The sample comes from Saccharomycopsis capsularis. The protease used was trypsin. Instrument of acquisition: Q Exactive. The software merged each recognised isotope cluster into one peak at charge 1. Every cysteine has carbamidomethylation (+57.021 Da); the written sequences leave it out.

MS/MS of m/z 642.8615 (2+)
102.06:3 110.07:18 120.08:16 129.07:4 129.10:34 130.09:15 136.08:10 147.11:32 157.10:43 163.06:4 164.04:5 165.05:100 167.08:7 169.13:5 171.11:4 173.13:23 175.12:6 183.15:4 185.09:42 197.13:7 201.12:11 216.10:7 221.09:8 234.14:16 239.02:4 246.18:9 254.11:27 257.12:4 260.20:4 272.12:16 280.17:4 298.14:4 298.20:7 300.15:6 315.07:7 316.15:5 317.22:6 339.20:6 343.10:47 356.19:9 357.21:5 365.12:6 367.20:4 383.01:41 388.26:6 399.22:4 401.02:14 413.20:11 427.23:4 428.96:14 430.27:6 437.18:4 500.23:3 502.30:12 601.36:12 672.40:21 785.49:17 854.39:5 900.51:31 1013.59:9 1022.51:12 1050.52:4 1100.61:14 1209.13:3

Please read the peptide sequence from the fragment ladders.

Charge 2+ and m/z 642.8615 put the neutral mass of the precursor at 1283.708 Da.

y ladder from the C-terminus, baseline water + proton = 19.018:
y1 147.11: +128.09 = K
y2 246.18: +99.07 = V
y3 317.22: +71.04 = A
y4 388.26: +71.04 = A
y5 502.30: +114.04 = N
y6 601.36: +99.06 = V
y7 672.40: +71.04 = A
y8 785.49: +113.09 = L/I
y9 900.51: +115.02 = D
y10 1013.59: +113.08 = L/I
Intact peptide (MH+) less the final y ion: 271.13 = a mass that would fit D + R

b series | from N-terminus | start H+ (1.007):
b2 185.09: +184.08 = a mass that would fit P + S
b3 272.12: +87.03 = S
b5 500.23: +228.11 = a mass that would fit D + L/I, or E + V, or M + P

So far the sequence reads <184.08>SLDLAVNAAVK, with masses in place of the unread parts. Each L may be isoleucine.

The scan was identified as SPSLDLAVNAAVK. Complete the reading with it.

Gap 184.08 -> SP (184.085)
Peptide mass: 1283.709 Da (calculated).

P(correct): 99%
Explained peaks:
129.10  y1-H2O
130.09  y1-NH3
147.11  y1
157.10  a2
167.08  b2-H2O
185.09  b2
246.18  y2
254.11  b3-H2O
257.12  int(NAA)
272.12  b3
298.14  int(SLD-H2O)
300.15  int(DLA)
316.15  int(SLD)
317.22  y3
356.19  int(AVNA)
367.20  b4-H2O
388.26  y4
399.22  int(DLAV)
413.20  int(PSLD)
500.23  b5
502.30  y5
601.36  y6
672.40  y7
785.49  y8
900.51  y9
1013.59  y10
1022.51  b11-NH3